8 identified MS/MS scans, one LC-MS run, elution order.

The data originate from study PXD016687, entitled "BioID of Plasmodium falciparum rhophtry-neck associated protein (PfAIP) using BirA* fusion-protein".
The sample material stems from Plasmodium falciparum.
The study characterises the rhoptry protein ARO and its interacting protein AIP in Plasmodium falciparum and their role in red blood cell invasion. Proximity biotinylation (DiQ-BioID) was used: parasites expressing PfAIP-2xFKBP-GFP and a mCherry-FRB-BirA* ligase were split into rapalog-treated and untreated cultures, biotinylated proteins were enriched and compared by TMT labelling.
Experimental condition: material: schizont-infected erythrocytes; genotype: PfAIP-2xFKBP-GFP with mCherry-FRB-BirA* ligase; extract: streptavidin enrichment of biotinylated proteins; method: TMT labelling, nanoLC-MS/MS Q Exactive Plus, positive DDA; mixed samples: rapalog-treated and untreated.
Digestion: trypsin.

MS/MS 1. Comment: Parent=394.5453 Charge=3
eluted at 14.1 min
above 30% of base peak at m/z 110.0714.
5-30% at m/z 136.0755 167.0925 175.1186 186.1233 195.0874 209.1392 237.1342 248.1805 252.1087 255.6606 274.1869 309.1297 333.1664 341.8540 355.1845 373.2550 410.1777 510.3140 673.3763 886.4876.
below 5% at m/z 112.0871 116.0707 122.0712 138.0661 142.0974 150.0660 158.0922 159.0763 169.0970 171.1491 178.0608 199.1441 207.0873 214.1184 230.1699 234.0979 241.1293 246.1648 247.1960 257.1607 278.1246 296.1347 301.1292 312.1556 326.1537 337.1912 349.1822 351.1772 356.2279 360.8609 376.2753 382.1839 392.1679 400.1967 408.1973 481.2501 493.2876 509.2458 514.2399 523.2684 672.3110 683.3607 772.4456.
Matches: {"TGHNVYHVVR": "very strong"}
Monoisotopic mass: 1180.6101 Da
Protein match: Probable ATP-dependent 6-phosphofructokinase (PF3D7_0915400, Q8I2Z8)
Location: 347-356
Fragment matches:
imm. H 110.0714
imm. R-NH3 112.0871
imm. Y 136.0755
y1-NH3 158.0922
b2 159.0763
internal GH-CO 167.0925
internal VV-CO 171.1491
y1 175.1186
internal NV-CO 186.1233
internal GH 195.0874
internal VV 199.1441
internal HV-CO 209.1392
internal NV 214.1184
internal HV 237.1342
internal HN 252.1087
y4^2 255.6606
y2-NH3 257.1607
y2 274.1869
b3-H2O 278.1246
b3 296.1347
internal YH 301.1292
internal GHN 309.1297
y5^2 337.1912
y8^3 341.8540
internal HNV 351.1772
y3-NH3 356.2279
y9^3 360.8609
y3 373.2550
a4 382.1839
b4-H2O 392.1679
internal VYH 400.1967
internal GHNV 408.1973
b4 410.1777
a5 481.2501
y4-NH3 493.2876
b5 509.2458
y4 510.3140
internal HNVY 514.2399
b6 672.3110
y5 673.3763
y6 772.4456
y7 886.4876

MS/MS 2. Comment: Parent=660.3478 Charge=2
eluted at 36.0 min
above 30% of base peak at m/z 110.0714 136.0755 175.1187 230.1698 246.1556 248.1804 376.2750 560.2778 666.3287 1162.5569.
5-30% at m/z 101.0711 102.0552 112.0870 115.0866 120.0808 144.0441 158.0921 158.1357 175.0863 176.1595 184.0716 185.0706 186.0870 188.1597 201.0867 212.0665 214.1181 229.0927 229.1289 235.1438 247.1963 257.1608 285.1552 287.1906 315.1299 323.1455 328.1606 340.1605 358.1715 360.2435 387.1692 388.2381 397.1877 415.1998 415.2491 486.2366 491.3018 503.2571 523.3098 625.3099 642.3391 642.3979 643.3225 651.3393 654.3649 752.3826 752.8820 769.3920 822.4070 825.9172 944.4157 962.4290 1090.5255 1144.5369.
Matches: {"[TMT6plex]-GTYDYDK[TMT6plex]": "very strong"}
Monoisotopic mass: 1318.6811 Da
Protein match: Sel1 repeat-containing protein, putative (PF3D7_0204100, Q9TY98)
Location: 755-761
Fragment matches:
imm. Y 136.0755
whole tag 230.1698
b1 287.1906
a2 360.2435
y1 376.2750
b2 388.2381
y2 491.3018
a3 523.3098
precursor-H2O^2 651.3393
y3 654.3649
b4 666.3287
y4 769.3920
b6 944.4157

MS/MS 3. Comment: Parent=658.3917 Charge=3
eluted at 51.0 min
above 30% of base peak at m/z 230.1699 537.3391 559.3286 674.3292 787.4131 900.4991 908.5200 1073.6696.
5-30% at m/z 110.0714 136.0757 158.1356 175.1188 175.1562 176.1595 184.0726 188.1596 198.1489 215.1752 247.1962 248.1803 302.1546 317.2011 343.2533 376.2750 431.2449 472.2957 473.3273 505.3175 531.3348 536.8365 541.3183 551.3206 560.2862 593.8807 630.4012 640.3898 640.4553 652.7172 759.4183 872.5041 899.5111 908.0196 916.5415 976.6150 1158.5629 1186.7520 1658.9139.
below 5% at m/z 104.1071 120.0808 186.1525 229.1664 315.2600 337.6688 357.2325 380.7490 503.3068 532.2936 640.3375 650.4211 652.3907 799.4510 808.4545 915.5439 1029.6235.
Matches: {"[TMT6plex]-SNENLLPNK[TMT6plex]EK[TMT6plex]": "very strong"}
Monoisotopic mass: 1972.1562 Da
Protein match: High molecular weight rhoptry protein 2 (RhopH2, Q8I060)
Location: 180-190
Fragment matches:
whole tag 230.1699
b1 317.2011
y1 376.2750
b2 431.2449
y2 505.3175
a3 532.2936
y5^2 537.3391
b3 560.2862
y6^2 593.8807
y7^2 650.4211
precursor-H2O^3 652.3907
precursor-NH3^3 652.7172
b4 674.3292
a5 759.4183
b5 787.4131
b10^2 799.4510
a6 872.5041
b6 900.4991
y4 976.6150
y5 1073.6696
y6 1186.7520

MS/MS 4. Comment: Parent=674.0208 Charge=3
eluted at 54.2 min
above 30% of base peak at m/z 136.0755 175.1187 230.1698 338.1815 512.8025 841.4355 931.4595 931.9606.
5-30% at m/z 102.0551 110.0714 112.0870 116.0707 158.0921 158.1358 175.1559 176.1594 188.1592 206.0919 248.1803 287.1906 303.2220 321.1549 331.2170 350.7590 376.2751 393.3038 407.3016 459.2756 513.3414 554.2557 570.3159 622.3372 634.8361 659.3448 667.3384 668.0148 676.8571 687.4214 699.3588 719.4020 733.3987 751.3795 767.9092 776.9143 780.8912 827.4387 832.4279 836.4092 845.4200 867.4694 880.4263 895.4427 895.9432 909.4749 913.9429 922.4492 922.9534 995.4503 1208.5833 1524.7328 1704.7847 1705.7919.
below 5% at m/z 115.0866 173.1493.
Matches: {"[TMT6plex]-TQYEEN[Deamidated]K[TMT6plex]LSEYR isolated at M+1": "strong"}
Monoisotopic mass: 2018.0362 Da
Protein match: High molecular weight rhoptry protein 2 (RhopH2, Q8I060)
Location: 445-456
Fragment matches:
imm. E 102.0551
imm. R-NH3 112.0870
imm. Y 136.0755
y1-NH3 158.0921
y1 175.1187
whole tag 230.1698
a1 303.2220
y2-NH3 321.1549
b1 331.2170
y2 338.1815
b2 459.2756
y6^2 512.8025
y4 554.2557
y7^2 570.3159
b3 622.3372
y8^2 634.8361
y5 667.3384
precursor-NH3^3 668.0148
b7^2 676.8571
internal K[TMT6plex]LSE 687.4214
y9^2 699.3588
b8^2 733.3987
b4 751.3795
b9-H2O^2 767.9092
b9^2 776.9143
y10^2 780.8912
b10-H2O^2 832.4279
y11-NH3^2 836.4092
b10^2 841.4355
b5 880.4263
b6 995.4503

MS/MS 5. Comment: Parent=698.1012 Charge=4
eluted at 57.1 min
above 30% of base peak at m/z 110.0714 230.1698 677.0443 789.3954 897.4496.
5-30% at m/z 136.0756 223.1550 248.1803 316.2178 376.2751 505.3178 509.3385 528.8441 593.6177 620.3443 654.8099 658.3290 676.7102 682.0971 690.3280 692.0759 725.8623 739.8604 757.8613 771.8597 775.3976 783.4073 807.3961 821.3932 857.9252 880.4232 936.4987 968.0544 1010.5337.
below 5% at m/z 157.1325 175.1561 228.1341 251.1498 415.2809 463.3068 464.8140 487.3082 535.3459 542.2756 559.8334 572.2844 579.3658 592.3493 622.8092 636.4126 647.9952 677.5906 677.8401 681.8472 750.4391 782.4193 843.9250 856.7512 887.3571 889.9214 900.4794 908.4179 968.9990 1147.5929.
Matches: {"[TMT6plex]-NM[Oxidation]DDDDK[TMT6plex]AYVHINYDEK[TMT6plex] isolated at M+1": "very strong"}
Monoisotopic mass: 2787.3630 Da
Protein match: J domain-containing protein (PF3D7_1142100, Q8IHU4)
Location: 423-439
Fragment matches:
imm. H 110.0714
imm. Y 136.0756
internal HI-CO 223.1550
internal IN 228.1341
whole tag 230.1698
internal HI 251.1498
a1 316.2178
y1 376.2751
y2-H2O 487.3082
y2 505.3178
b3-CH4SO 542.2756
b11^3 593.6177
y3 620.3443
b7^2 654.8099
precursor-CH4SO^4 681.8472
precursor-CH4SO^4 iso1 682.0971
b8^2 690.3280
b9^2 771.8597
y4 783.4073
b10^2 821.3932
y5-NH3 880.4232
b6-CH4SO 887.3571
b11^2 889.9214
y5 897.4496
y6 1010.5337
y7 1147.5929

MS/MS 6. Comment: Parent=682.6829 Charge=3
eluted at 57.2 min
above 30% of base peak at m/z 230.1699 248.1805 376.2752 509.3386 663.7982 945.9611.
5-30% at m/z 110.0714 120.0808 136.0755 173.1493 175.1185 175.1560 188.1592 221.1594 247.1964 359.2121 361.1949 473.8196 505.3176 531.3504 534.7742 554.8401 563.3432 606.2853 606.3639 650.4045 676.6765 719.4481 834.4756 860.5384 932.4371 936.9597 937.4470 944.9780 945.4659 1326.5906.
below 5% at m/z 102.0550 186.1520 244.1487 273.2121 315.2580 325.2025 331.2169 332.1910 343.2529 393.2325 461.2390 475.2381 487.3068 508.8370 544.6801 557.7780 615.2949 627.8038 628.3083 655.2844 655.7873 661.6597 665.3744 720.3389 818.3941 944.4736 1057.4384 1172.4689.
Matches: {"[TMT6plex]-YGRDNNFDDITEK[TMT6plex] isolated at M+1": "very strong"}
Monoisotopic mass: 2044.0267 Da
Protein match: Uncharacterized protein (PF3D7_0822900, Q8IB63)
Location: 533-545
Fragment matches:
imm. E 102.0550
imm. F 120.0808
imm. Y 136.0755
whole tag 230.1699
b4^2 361.1949
y1 376.2752
b1 393.2325
b6^2 475.2381
y2-H2O 487.3068
y2 505.3176
b8^2 606.2853
b9-NH3^2 655.2844
b9-NH3^2 iso1 655.7873
b9^2 663.7982
precursor-NH3^3 676.6765
y4 719.4481
b10^2 720.3389
b5-NH3 818.3941
y5 834.4756
b6-NH3 932.4371
b9 1326.5906

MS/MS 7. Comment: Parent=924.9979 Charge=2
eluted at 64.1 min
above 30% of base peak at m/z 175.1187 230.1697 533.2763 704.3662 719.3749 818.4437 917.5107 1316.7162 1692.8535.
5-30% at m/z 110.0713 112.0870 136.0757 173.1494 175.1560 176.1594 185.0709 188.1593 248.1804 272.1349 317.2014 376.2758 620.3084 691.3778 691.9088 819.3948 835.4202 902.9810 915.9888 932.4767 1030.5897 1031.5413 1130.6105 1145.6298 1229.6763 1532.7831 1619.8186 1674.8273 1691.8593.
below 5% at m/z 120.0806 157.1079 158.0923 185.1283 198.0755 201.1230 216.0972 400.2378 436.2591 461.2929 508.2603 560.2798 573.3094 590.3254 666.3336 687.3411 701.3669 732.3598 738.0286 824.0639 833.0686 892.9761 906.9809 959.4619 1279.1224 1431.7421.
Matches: {"[TMT6plex]-STDSVVVIDNTSLNR": "very strong"}
Monoisotopic mass: 1847.9792 Da
Protein match: Tubulin gamma chain (PF3D7_0803700, Q8IAN7)
Location: 199-213
Fragment matches:
imm. R-NH3 112.0870
y1-H2O 157.1079
y1-NH3 158.0923
y1 175.1187
internal SL 201.1230
internal NT 216.0972
whole tag 230.1697
y2-NH3 272.1349
b1 317.2014
b2-H2O 400.2378
b3 533.2763
y5 590.3254
b4 620.3084
y6-NH3 687.3411
a5 691.3778
b5-H2O 701.3669
y6 704.3662
b5 719.3749
b6 818.4437
y7 819.3948
precursor-H2O^2 915.9888
b7 917.5107
y8 932.4767
b8 1030.5897
y9 1031.5413
y10 1130.6105
b9 1145.6298
y11 1229.6763
y12 1316.7162
y13 1431.7421
y14 1532.7831

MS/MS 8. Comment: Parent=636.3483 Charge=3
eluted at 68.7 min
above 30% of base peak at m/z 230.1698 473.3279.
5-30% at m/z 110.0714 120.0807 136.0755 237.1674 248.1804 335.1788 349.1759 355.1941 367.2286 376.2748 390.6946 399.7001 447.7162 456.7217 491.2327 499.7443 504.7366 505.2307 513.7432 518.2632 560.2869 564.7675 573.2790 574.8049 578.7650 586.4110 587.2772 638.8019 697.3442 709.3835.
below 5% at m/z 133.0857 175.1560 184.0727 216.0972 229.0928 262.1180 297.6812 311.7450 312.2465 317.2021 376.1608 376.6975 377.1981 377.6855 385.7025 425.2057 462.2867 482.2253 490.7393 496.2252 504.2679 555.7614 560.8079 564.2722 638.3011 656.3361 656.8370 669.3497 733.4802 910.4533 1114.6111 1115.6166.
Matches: {"[TMT6plex]-TNDHTNNFFIPK[TMT6plex] isolated at M+1": "very strong"}
Monoisotopic mass: 1905.0150 Da
Protein match: PH domain-containing protein (PF3D7_1141300, Q8IHV2)
Location: 663-674
Fragment matches:
imm. H 110.0714
imm. F 120.0807
internal TN 216.0972
internal NN 229.0928
whole tag 230.1698
y2^2 237.1674
internal NF 262.1180
b4^2 349.1759
internal NNF 376.1608
y1 376.2748
b5-H2O^2 390.6946
b5^2 399.7001
b6-H2O^2 447.7162
b6^2 456.7217
y2 473.3279
b7-H2O^2 504.7366
b7-NH3^2 505.2307
b7^2 513.7432
b3 560.2869
b8-NH3^2 578.7650
y3 586.4110
b8^2 587.2772
a4 669.3497
b4 697.3442
y4 733.4802